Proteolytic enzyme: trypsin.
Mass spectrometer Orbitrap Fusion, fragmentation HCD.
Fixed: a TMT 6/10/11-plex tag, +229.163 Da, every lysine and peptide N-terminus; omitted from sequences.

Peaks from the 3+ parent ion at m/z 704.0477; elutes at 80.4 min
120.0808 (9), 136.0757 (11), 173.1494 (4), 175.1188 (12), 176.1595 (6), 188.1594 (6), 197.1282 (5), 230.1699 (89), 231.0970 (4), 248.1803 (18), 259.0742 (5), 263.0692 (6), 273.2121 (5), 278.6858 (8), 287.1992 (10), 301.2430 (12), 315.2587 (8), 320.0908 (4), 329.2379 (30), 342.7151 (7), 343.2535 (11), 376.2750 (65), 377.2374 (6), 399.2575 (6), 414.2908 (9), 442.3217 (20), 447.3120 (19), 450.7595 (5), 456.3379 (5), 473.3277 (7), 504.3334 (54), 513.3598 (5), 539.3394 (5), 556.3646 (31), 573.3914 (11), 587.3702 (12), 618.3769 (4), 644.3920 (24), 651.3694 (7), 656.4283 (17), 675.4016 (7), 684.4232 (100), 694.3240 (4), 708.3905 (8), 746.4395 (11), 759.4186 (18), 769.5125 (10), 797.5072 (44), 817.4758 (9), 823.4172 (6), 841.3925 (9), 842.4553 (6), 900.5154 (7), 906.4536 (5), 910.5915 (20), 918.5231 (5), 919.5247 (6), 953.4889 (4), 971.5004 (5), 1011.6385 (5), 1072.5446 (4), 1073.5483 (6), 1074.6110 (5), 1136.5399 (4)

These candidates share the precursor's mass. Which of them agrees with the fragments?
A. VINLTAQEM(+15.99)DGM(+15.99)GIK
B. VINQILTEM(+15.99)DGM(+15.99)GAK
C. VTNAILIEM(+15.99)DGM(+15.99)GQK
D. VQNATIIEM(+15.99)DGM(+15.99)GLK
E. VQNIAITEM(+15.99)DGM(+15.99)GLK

B, VINQILTEM(+15.99)DGM(+15.99)GAK. b and y ions matched in the spectrum: 4 for A, 13 for B, 4 for C, 2 for D and 3 for E.

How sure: firm
Peak labels: 684.4232 is b4; 230.1699 is cleaved tag; 376.2750 is y1; 504.3334 is y3; 797.5072 is b5; 556.3646 is b3; 329.2379 is b1; 644.3920 is y5-CH4SO; 442.3217 is b2; 910.5915 is b6; 447.3120 is y2; 759.4186 is y6-CH4SO; 656.4283 is a4; 301.2430 is a1; 587.3702 is y4-CH4SO; 769.5125 is a5; 708.3905 is y5; 651.3694 is y4; 823.4172 is y6; 263.0692 is M(+15.99)D internal; 539.3394 is b3-NH3; 906.4536 is y7-CH4SO; 1011.6385 is b7; 231.0970 is TE internal; 1136.5399 is y9-CH4SO; 320.0908 is M(+15.99)DG internal